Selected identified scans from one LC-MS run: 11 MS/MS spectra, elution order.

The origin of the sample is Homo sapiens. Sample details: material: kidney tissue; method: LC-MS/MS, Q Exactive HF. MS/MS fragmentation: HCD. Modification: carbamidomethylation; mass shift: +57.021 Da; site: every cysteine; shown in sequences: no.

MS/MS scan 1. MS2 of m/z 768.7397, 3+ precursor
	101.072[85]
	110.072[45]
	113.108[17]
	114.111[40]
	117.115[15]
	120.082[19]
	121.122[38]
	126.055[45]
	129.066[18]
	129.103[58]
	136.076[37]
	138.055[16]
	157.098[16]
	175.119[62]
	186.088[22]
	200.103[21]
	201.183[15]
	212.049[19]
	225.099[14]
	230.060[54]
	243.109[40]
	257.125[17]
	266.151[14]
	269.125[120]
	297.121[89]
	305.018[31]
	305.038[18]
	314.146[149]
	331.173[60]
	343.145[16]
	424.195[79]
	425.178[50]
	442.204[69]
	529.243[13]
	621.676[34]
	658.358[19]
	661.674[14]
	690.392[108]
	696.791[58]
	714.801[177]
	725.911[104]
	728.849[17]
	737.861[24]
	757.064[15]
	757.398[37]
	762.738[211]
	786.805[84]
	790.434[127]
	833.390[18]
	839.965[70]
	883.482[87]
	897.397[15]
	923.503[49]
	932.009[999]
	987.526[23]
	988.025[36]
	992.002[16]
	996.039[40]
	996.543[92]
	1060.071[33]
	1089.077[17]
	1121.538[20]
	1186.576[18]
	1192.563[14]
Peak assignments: 101.072 a1 | 129.066 int. GA | 175.119 y1 | 186.088 b2 | 200.103 int. AQ | 225.099 b3-18 | 243.109 b3 | 257.125 int. GAQ | 297.121 b4-17 | 314.146 b4 | 424.195 b5-18 | 425.178 b5-17 | 442.204 b5 | 690.392 y13(2+) | 725.911 y14(2+) | 762.738 precursor-18(3+) | 839.965 y16(2+) | 883.482 y17(2+) | 923.503 y18-17(2+) | 932.009 y18(2+) | 987.526 y19-17(2+) | 988.025 y19-17(2+)+i | 996.039 y19(2+) | 996.543 y19(2+)+i | 1060.071 y21(2+)
Peptide candidates:
1) QGGAQPSVEAPAAPRPTATQLTR, probability 90%
Modifications: none | Source protein: Mitochondrial glutamate carrier 1 (SLC25A22, Q9H936) | Taxon: Homo sapiens

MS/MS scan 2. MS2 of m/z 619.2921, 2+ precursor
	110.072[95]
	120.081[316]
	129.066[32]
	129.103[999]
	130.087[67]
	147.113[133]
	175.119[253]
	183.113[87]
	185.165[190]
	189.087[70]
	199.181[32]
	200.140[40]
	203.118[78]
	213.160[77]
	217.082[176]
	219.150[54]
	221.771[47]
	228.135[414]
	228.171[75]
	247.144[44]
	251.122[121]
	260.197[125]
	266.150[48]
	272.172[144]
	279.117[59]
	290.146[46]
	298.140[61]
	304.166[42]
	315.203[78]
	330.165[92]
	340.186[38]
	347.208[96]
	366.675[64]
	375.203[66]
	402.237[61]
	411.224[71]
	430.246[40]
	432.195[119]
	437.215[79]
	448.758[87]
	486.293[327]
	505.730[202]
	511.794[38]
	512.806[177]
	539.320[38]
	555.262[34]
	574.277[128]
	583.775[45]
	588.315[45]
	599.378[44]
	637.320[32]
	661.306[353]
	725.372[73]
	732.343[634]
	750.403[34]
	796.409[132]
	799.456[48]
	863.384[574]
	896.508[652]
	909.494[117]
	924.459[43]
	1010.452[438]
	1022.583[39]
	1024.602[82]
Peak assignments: 110.072 H immonium | 120.081 F immonium | 129.066 b2 | 175.119 y1 | 200.140 a3 | 219.150 int. VF-28 | 228.135 b3 | 247.144 int. VF | 251.122 int. FM-28 | 279.117 int. FM | 290.146 y2 | 304.166 int. GVF | 347.208 a4 | 366.675 y6(2+) | 375.203 b4 | 432.195 y7(2+) | 437.215 y3 | 505.730 y8(2+) | 555.262 y9(2+) | 574.277 y4 | 583.775 y10(2+) | 661.306 y5 | 732.343 y6 | 863.384 y7 | 1010.452 y8
Peptide candidates:
1) AGVFMASHFDR, probability 99%
Modifications: none | Source protein: Ubiquitin-ribosomal protein eS31 fusion protein (RPS27A, P62979) | Taxon: Homo sapiens

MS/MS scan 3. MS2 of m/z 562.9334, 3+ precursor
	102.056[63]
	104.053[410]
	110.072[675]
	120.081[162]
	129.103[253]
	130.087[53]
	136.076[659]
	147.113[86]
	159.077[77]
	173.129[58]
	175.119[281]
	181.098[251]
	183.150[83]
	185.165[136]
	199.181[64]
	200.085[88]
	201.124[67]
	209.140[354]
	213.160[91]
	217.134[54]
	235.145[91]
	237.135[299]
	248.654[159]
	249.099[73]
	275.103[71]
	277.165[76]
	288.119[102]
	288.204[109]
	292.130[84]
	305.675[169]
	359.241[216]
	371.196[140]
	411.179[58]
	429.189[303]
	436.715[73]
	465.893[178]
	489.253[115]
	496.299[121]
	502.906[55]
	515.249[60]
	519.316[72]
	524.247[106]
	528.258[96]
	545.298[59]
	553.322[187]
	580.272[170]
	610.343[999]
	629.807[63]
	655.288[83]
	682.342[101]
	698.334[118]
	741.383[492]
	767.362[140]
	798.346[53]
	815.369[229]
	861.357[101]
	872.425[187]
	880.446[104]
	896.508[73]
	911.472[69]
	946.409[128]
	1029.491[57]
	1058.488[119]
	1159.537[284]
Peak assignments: 102.056 E immonium | 104.053 M immonium | 110.072 H immonium | 136.076 Y immonium | 159.077 int. TG | 173.129 int. VT-28 | 175.119 y1 | 201.124 int. VT | 209.140 int. HV-28 | 237.135 int. HV | 248.654 y4(2+) | 275.103 b2-17 | 277.165 y5(2+) | 288.119 int. TGE | 288.204 y2 | 292.130 b2 | 305.675 y6(2+) | 359.241 y3 | 371.196 y7(2+) | 411.179 b3-18 | 429.189 b3 | 436.715 y8(2+) | 465.893 y13(3+) | 496.299 y4 | 528.258 b4 | 553.322 y5 | 580.272 y11(2+) | 610.343 y6 | 629.807 y12(2+) | 698.334 y13(2+) | 741.383 y7 | 798.346 b7-17 | 815.369 b7 | 872.425 y8 | 946.409 b8 | 1058.488 y10 | 1159.537 y11
Peptide candidates:
1) YQHVTGEMMGGHAIR, probability 99%
Modifications: none | Source protein: Cathepsin B (CTSB, P07858) | Taxon: Homo sapiens

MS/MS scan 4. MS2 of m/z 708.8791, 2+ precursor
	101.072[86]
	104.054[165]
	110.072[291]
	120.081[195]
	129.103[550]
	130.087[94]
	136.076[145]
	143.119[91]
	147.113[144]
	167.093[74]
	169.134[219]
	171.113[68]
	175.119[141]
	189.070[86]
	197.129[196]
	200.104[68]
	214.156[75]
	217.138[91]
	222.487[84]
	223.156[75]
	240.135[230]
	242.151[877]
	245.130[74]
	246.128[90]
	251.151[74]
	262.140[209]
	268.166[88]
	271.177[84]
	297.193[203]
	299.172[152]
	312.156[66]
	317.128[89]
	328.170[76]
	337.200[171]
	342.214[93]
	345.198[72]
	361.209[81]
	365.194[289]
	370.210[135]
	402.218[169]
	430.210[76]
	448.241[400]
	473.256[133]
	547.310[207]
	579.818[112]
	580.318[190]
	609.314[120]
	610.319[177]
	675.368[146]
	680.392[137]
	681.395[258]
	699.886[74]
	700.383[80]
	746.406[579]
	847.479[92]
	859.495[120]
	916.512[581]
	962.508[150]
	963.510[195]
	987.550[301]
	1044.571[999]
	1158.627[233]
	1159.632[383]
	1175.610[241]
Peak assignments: 101.072 a2 | 104.054 M immonium | 129.103 y1-18 | 130.087 y1-17 | 143.119 int. GL-28 | 147.113 y1 | 171.113 int. GL | 189.070 int. MG | 200.104 int. AQ | 214.156 a3 | 217.138 int. LM-28 | 242.151 b3 | 245.130 int. LM | 262.140 y2 | 299.172 int. AQV | 317.128 int. MGAG | 361.209 y3 | 365.194 y7-17(2+) | 370.210 int. GIAQ | 402.218 a5 | 430.210 b5 | 448.241 y4 | 547.310 y5 | 675.368 y6 | 746.406 y7 | 859.495 y8 | 916.512 y9 | 987.550 y10 | 1044.571 y11 | 1175.610 y12
Peptide candidates:
1) AGLMGAGIAQVSVDK, probability 99%
Modifications: none | Source protein: Trifunctional enzyme subunit alpha, mitochondrial (HADHA, P40939) | Taxon: Homo sapiens

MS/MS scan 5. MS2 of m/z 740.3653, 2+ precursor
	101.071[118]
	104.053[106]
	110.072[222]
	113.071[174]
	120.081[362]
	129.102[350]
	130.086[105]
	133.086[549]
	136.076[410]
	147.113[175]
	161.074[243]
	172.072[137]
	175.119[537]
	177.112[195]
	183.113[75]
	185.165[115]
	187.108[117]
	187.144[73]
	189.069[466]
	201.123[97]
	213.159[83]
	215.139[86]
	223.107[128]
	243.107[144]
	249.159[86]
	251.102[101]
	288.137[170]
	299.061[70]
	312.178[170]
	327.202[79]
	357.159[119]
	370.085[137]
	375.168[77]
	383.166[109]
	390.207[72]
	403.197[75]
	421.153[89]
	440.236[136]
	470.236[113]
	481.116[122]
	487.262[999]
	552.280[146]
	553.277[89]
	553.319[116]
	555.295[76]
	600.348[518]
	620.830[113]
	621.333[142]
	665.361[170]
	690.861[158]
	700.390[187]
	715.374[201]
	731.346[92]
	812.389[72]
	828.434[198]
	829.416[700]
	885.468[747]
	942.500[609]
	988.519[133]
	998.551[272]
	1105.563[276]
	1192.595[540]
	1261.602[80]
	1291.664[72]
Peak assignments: 101.071 Q immonium | 104.053 M immonium | 136.076 Y immonium | 161.074 a2 | 175.119 y1 | 187.108 int. VS | 189.069 b2 | 223.107 int. SY-28 | 251.102 int. SY | 288.137 b3 | 357.159 b4-18 | 375.168 b4 | 390.207 y3 | 470.236 y4-17 | 487.262 y4 | 600.348 y5 | 715.374 y6 | 812.389 y7-17 | 829.416 y7 | 942.500 y8 | 1105.563 y9 | 1192.595 y10 | 1291.664 y11
Peptide candidates:
1) GMVSYLNDLPSQR, probability 99%
Modifications: none | Source protein: Peroxisomal acyl-coenzyme A oxidase 1 (ACOX1, Q15067) | Taxon: Homo sapiens

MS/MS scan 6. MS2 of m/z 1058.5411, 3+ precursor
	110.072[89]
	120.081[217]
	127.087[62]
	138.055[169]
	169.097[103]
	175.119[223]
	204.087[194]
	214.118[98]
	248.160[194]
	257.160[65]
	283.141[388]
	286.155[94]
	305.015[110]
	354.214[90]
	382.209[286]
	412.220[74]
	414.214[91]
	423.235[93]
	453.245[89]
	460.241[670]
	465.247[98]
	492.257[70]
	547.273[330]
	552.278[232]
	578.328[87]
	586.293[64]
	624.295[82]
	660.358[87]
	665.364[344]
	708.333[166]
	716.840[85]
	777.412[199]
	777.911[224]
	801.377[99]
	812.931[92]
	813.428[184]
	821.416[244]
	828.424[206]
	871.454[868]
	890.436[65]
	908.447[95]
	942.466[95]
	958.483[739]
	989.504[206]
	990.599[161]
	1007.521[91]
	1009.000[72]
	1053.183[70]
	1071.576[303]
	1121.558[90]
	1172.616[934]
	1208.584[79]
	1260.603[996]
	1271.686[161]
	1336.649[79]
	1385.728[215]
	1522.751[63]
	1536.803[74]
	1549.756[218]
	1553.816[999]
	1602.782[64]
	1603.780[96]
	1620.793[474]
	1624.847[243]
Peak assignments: 110.072 H immonium | 169.097 int. AP | 214.118 a3 | 248.160 y2 | 283.141 int. PAN | 382.209 int. PANV | 412.220 int. LSPN | 460.241 y4 | 492.257 b5 | 547.273 y5 | 552.278 b11-18(2+) | 624.295 int. PNLSPD | 660.358 y6 | 708.333 b7 | 716.840 b15-18(2+) | 777.412 y15(2+) | 777.911 y15(2+)+i | 812.931 y16(2+) | 821.416 b8 | 871.454 y8 | 890.436 b9-18 | 908.447 b9 | 958.483 y9 | 989.504 b10-18 | 1007.521 b10 | 1071.576 y10 | 1121.558 b11 | 1172.616 y11 | 1208.584 b12 | 1271.686 y12 | 1336.649 b13 | 1385.728 y13 | 1536.803 y15-17 | 1549.756 b16 | 1553.816 y15 | 1602.782 b17-18 | 1603.780 b17-17 | 1620.793 b17 | 1624.847 y16
Peptide candidates:
1) GSPHLSELSVNSQGGVAPANVTLSPNLSPDTK, probability 99%
Modifications: none | Source protein: FERM, ARHGEF and pleckstrin domain-containing protein 1 (FARP1, Q9Y4F1) | Taxon: Homo sapiens

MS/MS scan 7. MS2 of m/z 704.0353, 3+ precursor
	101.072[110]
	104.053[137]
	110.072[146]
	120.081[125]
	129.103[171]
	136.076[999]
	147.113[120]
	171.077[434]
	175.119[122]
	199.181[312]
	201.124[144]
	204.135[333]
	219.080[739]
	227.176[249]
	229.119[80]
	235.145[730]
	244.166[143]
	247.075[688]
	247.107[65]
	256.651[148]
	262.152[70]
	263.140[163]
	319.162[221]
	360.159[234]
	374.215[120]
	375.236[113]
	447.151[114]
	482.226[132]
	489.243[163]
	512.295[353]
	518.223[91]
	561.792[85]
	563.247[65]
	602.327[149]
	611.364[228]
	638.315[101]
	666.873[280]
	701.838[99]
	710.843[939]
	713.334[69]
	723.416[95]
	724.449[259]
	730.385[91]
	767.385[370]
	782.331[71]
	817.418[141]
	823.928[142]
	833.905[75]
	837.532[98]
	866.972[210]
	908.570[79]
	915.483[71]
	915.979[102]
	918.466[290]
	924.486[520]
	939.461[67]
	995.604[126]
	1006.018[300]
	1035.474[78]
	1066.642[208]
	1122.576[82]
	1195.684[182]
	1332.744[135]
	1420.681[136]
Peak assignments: 110.072 H immonium | 136.076 Y immonium | 175.119 y1 | 199.181 int. IL-28 | 201.124 int. LS | 227.176 int. IL | 235.145 a2 | 256.651 y4(2+) | 262.152 y2 | 263.140 b2 | 360.159 b3-18 | 375.236 y3 | 512.295 y4 | 518.223 b5-18 | 611.364 y5 | 666.873 y12(2+) | 723.416 y13(2+) | 724.449 y6 | 837.532 y7 | 866.972 y16(2+) | 908.570 y8 | 915.483 y17-18(2+) | 915.979 b17-18(2+) | 924.486 y17(2+) | 995.604 y9 | 1006.018 y18(2+) | 1066.642 y10 | 1195.684 y11 | 1332.744 y12
Peptide candidates:
1) VYDGTEIHEASAILVHLSR, probability 99%
Modifications: none | Source protein: Glutamine amidotransferase-like class 1 domain-containing protein 3, mitochondrial (GATD3, P0DPI2) | Taxon: Homo sapiens

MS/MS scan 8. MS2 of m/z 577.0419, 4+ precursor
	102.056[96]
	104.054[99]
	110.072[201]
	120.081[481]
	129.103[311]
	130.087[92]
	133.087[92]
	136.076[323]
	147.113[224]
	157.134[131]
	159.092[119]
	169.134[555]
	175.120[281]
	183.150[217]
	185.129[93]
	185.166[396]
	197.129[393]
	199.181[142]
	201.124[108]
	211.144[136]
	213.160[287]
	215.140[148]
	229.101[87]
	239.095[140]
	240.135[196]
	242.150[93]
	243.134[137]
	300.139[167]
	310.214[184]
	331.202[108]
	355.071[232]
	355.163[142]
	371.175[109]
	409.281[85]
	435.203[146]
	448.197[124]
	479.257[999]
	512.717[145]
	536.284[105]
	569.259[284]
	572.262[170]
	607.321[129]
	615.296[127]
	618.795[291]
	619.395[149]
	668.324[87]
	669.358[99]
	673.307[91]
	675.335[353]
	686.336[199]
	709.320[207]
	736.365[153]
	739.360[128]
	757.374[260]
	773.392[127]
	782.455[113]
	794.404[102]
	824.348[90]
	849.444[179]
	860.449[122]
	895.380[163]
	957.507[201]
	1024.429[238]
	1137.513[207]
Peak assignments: 102.056 a1 | 104.054 M immonium | 110.072 H immonium | 120.081 F immonium | 175.120 y1 | 215.140 a2 | 240.135 int. AAP | 243.134 b2 | 300.139 int. PMA | 310.214 int. PVL | 355.163 y5(2+) | 371.175 int. PMAA | 409.281 int. PVLV | 435.203 y3 | 448.197 y7(2+) | 512.717 y8(2+) | 569.259 y9(2+) | 572.262 y4 | 618.795 y10(2+) | 675.335 y11(2+) | 709.320 y5 | 773.392 y13(2+) | 824.348 y6 | 895.380 y7 | 1024.429 y8 | 1137.513 y9
Peptide candidates:
1) (+42.01)-SLFPMAAPVLVIEADHHMER, probability 99%
Modifications: acetylation on the N-terminus | Source protein: Thymidine kinase 2, mitochondrial (TK2, O00142) | Taxon: Homo sapiens

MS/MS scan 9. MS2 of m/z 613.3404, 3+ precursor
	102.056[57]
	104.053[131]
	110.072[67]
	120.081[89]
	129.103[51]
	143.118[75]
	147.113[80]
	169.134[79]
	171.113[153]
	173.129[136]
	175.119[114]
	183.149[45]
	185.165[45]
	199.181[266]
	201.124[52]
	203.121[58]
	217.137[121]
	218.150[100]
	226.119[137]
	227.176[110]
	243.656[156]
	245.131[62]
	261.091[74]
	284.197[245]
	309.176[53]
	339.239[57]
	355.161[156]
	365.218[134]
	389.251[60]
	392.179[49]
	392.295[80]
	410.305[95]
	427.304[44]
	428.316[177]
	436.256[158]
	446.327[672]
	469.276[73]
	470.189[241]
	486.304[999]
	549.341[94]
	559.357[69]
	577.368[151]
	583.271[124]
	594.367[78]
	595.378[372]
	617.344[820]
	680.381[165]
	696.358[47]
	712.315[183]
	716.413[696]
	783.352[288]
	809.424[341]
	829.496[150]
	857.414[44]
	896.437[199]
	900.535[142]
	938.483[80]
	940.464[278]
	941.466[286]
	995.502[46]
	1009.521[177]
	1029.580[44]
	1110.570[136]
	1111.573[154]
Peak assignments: 102.056 E immonium | 104.053 M immonium | 175.119 y1 | 199.181 a2 | 227.176 b2 | 243.656 y4(2+) | 309.176 y5(2+) | 355.161 int. PQE | 389.251 y3 | 469.276 y4-17 | 470.189 int. PQED | 486.304 y4 | 583.271 int. PQEDL | 617.344 y5 | 696.358 b6 | 712.315 int. PQEDLE | 716.413 y6 | 829.496 y7 | 900.535 y8 | 938.483 b8 | 1009.521 b9 | 1029.580 y9
Peptide candidates:
1) LLPQEDLEALVMPTLR, probability 99%
Modifications: none | Source protein: Serine/threonine-protein phosphatase 2A 65 kDa regulatory subunit A alpha isoform (PPP2R1A, P30153) | Taxon: Homo sapiens
Likely co-fragmented peptide: LGLMEMIAFAK, 2+, precursor 612.33. Ions: 147.113 y1 | 171.113 b2 | 218.150 y2 | 284.197 b3 | 365.218 y3 | 436.256 y4 | 549.341 y5 | 680.381 y6 | 809.424 y7 | 940.464 y8 | 1110.570 y10

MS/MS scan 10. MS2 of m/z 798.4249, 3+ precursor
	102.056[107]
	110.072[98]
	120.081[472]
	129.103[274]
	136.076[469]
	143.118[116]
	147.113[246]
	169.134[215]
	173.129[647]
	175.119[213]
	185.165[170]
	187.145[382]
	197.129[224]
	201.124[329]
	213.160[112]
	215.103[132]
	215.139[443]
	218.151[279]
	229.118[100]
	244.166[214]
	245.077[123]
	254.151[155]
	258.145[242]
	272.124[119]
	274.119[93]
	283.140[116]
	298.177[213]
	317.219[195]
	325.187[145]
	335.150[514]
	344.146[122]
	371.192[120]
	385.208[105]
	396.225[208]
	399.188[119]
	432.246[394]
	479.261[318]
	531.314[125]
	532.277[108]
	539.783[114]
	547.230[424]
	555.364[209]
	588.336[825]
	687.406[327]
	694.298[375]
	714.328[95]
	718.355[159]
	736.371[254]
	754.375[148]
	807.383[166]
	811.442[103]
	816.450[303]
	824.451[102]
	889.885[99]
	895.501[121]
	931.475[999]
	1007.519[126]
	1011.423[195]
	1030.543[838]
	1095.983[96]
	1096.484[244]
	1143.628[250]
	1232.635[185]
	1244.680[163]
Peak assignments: 102.056 E immonium | 120.081 F immonium | 129.103 y1-18 | 147.113 y1 | 185.165 int. LV-28 | 187.145 a2 | 197.129 b2-18 | 201.124 y2-17 | 213.160 int. LV | 215.103 int. VD | 215.139 b2 | 218.151 y2 | 229.118 int. EV | 245.077 int. DE | 254.151 int. PVG | 272.124 int. GVD | 298.177 b3-18 | 317.219 y3 | 325.187 int. PVGA | 344.146 int. VDE | 371.192 int. VGVD | 385.208 b4-18 | 396.225 int. PVGAA | 432.246 y4 | 531.314 y5 | 532.277 b5-18 | 588.336 y6 | 687.406 y7 | 736.371 b7-18 | 754.375 b7 | 811.442 y17-18(2+) | 816.450 y8 | 931.475 y9 | 1007.519 b10 | 1030.543 y10 | 1143.628 y11 | 1232.635 b13-18 | 1244.680 y12
Peptide candidates:
1) LTTSFGFPVGAATLVDEVGVDVAK, probability 99%
Modifications: none | Source protein: Trifunctional enzyme subunit alpha, mitochondrial (HADHA, P40939) | Taxon: Homo sapiens

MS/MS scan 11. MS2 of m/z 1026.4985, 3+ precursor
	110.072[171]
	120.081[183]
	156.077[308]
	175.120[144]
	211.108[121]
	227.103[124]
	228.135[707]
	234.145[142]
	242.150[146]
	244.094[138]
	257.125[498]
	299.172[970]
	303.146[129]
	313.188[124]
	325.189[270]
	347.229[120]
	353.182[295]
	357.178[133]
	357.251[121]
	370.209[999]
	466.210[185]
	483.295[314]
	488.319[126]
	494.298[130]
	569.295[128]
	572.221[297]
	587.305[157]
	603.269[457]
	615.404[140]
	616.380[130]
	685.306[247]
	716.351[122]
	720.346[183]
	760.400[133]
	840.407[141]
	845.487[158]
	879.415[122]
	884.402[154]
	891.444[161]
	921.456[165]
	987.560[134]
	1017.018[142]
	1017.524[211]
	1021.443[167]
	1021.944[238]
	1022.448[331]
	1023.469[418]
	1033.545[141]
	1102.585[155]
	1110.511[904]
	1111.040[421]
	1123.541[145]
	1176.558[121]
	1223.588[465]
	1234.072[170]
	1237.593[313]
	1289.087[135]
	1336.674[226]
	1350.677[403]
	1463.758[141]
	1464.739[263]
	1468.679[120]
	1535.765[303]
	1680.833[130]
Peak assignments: 110.072 H immonium | 120.081 F immonium | 156.077 y1 | 211.108 b2-17 | 227.103 int. PE | 228.135 b2 | 242.150 int. IQ | 244.094 int. QD | 257.125 int. NAA | 299.172 b3 | 303.146 y2 | 313.188 int. AIQ | 353.182 b4-17 | 357.178 int. IQD | 370.209 b4 | 466.210 y3 | 483.295 b5 | 572.221 int. PESEE | 603.269 y4 | 685.306 int. PESEEI | 716.351 y5 | 879.415 y6 | 1023.469 y8 | 1110.511 y9 | 1223.588 y10 | 1289.087 y22-17(2+) | 1336.674 y11 | 1464.739 y12 | 1535.765 y13
Peptide candidates:
1) INAAIQDMPESEEIAQLLSGSYIHYFH at M+1, probability 90%
Modifications: none | Source protein: CDK5 regulatory subunit-associated protein 3 (CDK5RAP3, Q96JB5) | Taxon: Homo sapiens